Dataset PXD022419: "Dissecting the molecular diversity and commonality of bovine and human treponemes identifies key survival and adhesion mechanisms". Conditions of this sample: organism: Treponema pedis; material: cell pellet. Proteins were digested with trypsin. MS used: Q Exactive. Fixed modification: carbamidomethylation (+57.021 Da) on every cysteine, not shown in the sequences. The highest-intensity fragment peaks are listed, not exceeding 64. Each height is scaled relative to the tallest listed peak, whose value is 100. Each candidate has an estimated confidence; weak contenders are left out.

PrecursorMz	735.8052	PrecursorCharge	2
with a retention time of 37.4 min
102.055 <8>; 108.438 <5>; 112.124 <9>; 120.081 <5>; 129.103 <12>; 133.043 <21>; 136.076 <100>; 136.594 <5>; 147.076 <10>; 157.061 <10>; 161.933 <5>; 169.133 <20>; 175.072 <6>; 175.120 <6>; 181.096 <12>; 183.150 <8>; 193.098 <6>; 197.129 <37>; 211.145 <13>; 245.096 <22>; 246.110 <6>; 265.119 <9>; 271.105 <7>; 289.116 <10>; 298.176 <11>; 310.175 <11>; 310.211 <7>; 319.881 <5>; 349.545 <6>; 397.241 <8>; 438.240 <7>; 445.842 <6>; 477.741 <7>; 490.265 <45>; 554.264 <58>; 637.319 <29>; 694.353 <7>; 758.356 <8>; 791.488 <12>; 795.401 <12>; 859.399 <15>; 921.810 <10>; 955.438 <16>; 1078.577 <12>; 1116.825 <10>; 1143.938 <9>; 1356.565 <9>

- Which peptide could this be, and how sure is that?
  SSGGYCTGFPM(ox)YK
Match confidence: 99%

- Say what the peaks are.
  Imm-F = 120.081, y1-H2O = 129.103, Imm-C(cam) = 133.043, Imm-Y = 136.076, a2 = 147.076, b2-H2O = 157.061, b2 = 175.072, b4-H2O = 271.105, b4 = 289.116, y2 = 310.175, y4-CH4SO = 490.265, y4 = 554.264, y6-CH4SO = 694.353, y6 = 758.356, y7-CH4SO = 795.401, y7 = 859.399, y8-CH4SO = 955.438